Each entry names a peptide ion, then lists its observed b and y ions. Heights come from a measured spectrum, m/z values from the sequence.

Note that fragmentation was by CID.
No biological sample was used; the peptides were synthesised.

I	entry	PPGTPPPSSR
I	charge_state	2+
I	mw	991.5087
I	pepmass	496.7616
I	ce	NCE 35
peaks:
> 640.341		100 (y6)
> 448.235		47 (y9++)
> 353.182		32 (b4)
> 320.674		21 (y6++)
> 798.410		16 (y8)
> 543.289		14 (y5)
> 895.463		12 (y9)
> 446.236		7 (y4)
> 644.340		6 (b7)
> 195.113		5 (b2)
> 371.198		5 (y7++)
> 175.119		4 (y1)
> 272.148		4 (y5++)
> 741.389		4 (y7)
> 252.134		3 (b3)
> 818.404		3 (b9)
> 262.151		2 (y2)
> 349.183		2 (y3)
> 547.287		1 (b6)
> 731.372		1 (b8)

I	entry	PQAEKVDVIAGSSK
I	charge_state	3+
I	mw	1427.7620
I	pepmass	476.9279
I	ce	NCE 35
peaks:
> 378.198		100 (y4)
> 449.235		96 (y5)
> 526.293		88 (b10++)
> 434.232		61 (b8++)
> 490.774		54 (b9++)
> 562.320		54 (y6)
> 867.457		35 (b8)
> 768.389		20 (b7)
> 281.663		17 (y6++)
> 384.698		15 (b7++)
> 554.803		9 (b11++)
> 331.198		8 (y7++)
> 388.711		8 (y8++)
> 602.333		7 (y12++)
> 661.388		7 (y7)
> 554.293		6 (b5)
> 321.177		5 (y3)
> 598.320		5 (b12++)
> 653.362		5 (b6)
> 438.245		4 (y9++)
> 641.836		3 (b13++)
> 776.415		3 (y8)
> 147.113		2 (y1)
> 225.121		2 (y5++)
> 226.119		2 (b2)
> 234.145		2 (y2)
> 327.184		2 (b6++)
> 426.198		2 (b4)
> 566.814		1 (y11++)
> 666.362		1 (y13++)
> 980.541		1 (b9)

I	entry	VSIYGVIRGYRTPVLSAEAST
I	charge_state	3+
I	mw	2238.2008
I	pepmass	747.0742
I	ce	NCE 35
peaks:
> 981.544		100 (b18++)
> 678.330		61 (y7)
> 837.988		50 (b15++)
> 1017.063		43 (b19++)
> 683.385		29 (b12++)
> 781.446		25 (b14++)
> 881.504		25 (b16++)
> 970.515		18 (y18++)
> 1027.057		18 (y19++)
> 632.862		11 (b11++)
> 888.530		11 (b8)
> 917.023		11 (b17++)
> 565.246		7 (y6)
> 676.346		7 (y13++)
> 732.429		7 (b7)
> 777.399		7 (y8)
> 874.452		7 (y9)
> 975.499		7 (y10)
> 860.473		4 (y16++)
> 1060.579		4 (b20++)

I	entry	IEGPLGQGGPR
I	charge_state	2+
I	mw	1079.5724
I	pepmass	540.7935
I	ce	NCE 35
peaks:
> 419.730		100 (y9++)
> 838.453		62 (y9)
> 571.295		30 (y6)
> 484.251		19 (y10++)
> 243.134		17 (b2)
> 514.273		16 (y5)
> 386.215		15 (y4)
> 510.292		12 (b5)
> 781.432		12 (y8)
> 391.219		11 (y8++)
> 567.314		6 (b6)
> 695.372		6 (b7)
> 300.155		5 (b3)
> 329.193		5 (y3)
> 684.379		5 (y7)
> 272.172		3 (y2)
> 397.208		3 (b4)
> 752.394		3 (b8)
> 967.496		3 (y10)
> 286.151		2 (y6++)
> 809.415		2 (b9)
> 175.119		1 (y1)
> 342.693		1 (y7++)

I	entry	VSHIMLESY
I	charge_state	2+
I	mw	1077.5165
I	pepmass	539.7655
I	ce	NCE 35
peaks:
> 810.418		100 (b7)
> 269.113		65 (y2)
> 897.450		48 (b8)
> 681.375		36 (b6)
> 182.081		33 (y1)
> 568.291		20 (b5)
> 449.229		17 (b8++)
> 511.240		14 (y4)
> 398.156		13 (y3)
> 437.251		9 (b4)
> 642.280		7 (y5)
> 324.167		3 (b3)
> 755.364		2 (y6)
> 405.713		1 (b7++)